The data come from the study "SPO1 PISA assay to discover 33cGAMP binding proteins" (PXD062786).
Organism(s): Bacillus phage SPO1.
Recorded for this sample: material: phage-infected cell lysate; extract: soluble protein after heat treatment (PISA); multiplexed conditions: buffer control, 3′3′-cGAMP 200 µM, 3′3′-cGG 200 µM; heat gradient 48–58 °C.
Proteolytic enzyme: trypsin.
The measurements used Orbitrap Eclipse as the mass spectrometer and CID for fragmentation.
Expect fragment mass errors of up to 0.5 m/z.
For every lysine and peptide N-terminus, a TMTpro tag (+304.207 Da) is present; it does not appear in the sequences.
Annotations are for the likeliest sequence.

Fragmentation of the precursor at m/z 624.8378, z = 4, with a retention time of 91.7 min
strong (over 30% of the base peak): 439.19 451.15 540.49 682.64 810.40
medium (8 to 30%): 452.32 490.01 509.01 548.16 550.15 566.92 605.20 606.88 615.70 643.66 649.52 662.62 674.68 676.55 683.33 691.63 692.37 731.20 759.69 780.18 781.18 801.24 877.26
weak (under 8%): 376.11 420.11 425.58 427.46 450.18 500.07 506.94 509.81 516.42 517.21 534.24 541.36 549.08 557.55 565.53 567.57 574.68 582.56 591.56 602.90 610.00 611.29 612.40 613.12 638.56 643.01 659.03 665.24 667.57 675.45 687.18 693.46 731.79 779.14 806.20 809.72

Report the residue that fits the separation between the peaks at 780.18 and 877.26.
The match is proline (P): gap 97.08, residue mass 97.05.

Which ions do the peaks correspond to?
y1 +K 451.15 | y2 +V 550.15 | y3 +D 665.24 | y4 +D 780.18 | y5 +P 877.26 | y5 2+ 439.19 | b1 +D 420.11 | b10 2+ 674.68 | b11 2+ +I 731.20 | b13 2+ +GT 810.40 | b13 3+ 540.49 | b17 3+ 682.64 | b13-H2O 2+ 801.24 | b6 2+ or y6 2+ 490.01 | b12 2+ or y12 2+ 759.69 | y1 iso1 452.32 | y4 iso1 781.18

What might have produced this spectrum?
1. DGHHVELAANIGTPDDVK 0.99

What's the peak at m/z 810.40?
The ion b13 2+ gives the peak at m/z 810.40; it corresponds to the first 13 residues (DGHHVELAANIGT), charge 2+.